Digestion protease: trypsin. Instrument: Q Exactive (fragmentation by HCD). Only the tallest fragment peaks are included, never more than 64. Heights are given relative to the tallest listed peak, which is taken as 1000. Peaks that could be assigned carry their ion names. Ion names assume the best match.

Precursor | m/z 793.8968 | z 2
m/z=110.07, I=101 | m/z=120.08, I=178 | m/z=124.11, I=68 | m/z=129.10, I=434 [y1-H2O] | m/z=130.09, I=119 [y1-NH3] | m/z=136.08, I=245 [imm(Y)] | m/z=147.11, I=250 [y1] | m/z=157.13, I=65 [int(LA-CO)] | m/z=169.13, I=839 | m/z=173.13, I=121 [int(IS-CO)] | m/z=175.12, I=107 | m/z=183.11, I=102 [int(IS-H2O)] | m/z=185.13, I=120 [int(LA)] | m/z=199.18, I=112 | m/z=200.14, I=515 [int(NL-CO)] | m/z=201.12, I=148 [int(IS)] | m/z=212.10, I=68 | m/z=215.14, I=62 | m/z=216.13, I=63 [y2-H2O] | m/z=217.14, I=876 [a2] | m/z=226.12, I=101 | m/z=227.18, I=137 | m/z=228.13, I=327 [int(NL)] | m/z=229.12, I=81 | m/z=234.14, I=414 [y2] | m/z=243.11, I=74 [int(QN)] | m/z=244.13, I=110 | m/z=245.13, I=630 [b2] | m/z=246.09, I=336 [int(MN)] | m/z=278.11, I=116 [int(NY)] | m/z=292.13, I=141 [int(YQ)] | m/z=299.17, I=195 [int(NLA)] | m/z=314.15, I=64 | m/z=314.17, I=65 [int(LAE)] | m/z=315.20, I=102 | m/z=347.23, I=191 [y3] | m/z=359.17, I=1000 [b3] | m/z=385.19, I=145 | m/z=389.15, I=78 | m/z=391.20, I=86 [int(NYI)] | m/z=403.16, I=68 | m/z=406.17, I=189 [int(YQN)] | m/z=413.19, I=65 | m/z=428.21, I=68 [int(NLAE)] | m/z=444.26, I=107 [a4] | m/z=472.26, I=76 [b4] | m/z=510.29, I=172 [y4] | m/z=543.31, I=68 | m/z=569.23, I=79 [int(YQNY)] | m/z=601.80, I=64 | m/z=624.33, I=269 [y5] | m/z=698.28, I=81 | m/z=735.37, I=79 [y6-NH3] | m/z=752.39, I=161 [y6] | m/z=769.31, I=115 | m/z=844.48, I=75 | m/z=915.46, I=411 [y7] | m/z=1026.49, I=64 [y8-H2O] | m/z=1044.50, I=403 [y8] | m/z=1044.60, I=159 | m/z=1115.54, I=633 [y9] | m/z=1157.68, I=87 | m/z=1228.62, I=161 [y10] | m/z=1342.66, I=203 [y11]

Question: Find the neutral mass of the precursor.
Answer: Neutral mass = 2 × (m/z − 1.00728) = 1585.779 Da.

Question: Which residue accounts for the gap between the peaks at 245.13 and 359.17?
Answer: The spacing comes out at 114.04. That corresponds to asparagine (N), residue mass 114.04.

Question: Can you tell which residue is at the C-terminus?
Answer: That is lysine (K).

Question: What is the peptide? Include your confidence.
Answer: LMNLAEYQNYISK, 99%

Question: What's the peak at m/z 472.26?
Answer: The signal at m/z 472.26 is annotated b4: the first 4 residues (LMNL), charge 1+.

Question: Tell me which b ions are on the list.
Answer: b2, b3 and b4.